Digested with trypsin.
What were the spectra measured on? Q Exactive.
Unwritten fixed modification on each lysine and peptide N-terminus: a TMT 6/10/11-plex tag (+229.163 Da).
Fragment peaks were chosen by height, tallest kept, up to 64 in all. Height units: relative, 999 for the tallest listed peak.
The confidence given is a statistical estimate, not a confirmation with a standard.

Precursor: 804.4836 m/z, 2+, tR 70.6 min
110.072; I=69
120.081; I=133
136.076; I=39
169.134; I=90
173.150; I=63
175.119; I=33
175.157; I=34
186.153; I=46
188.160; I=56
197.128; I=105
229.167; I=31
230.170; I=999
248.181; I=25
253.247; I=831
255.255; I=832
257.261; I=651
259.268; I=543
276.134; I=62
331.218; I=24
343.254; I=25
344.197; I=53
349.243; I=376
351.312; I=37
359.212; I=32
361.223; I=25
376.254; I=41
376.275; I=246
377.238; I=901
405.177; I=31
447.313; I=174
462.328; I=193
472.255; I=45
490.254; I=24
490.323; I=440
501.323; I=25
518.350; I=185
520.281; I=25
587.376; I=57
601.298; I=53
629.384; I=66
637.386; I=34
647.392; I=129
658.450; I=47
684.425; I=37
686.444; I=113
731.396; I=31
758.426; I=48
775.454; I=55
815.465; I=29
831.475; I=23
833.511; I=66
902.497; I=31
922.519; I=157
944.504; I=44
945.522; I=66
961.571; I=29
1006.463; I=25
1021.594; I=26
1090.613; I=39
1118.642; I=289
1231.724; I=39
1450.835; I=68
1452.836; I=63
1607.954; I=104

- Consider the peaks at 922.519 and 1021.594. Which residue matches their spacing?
  The interval measures 99.075 and matches valine (V), residue mass 99.068.

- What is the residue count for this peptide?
  10 residues.

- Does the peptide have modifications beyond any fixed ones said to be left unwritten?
  No, none.

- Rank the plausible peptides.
  FLPVFQEAAK
Posterior probability: 0.99

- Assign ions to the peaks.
  m/z 120.081: F immonium
m/z 169.134: internal PV-CO
m/z 197.128: internal PV
m/z 230.170: whole tag
m/z 276.134: internal FQ
m/z 344.197: internal PVF
m/z 349.243: a1
m/z 376.275: y1
m/z 377.238: b1
m/z 405.177: internal FQE
m/z 447.313: y2
m/z 462.328: a2
m/z 472.255: internal PVFQ
m/z 490.323: b2
m/z 501.323: y3-NH3
m/z 518.350: y3
m/z 587.376: b3
m/z 601.298: internal PVFQE
m/z 629.384: y4-H2O
m/z 647.392: y4
m/z 658.450: a4
m/z 686.444: b4
m/z 758.426: y5-NH3
m/z 775.454: y5
m/z 833.511: b5
m/z 922.519: y6
m/z 961.571: b6
m/z 1021.594: y7
m/z 1090.613: b7
m/z 1118.642: y8
m/z 1231.724: y9
m/z 1607.954: prec

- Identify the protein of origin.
  Protein disulfide-isomerase (KIW84_057702, A0A9D4X3V5, Pisum sativum), residues 323 to 332.

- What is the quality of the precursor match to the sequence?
  Expected m/z 804.4817; deviation +2.4 ppm.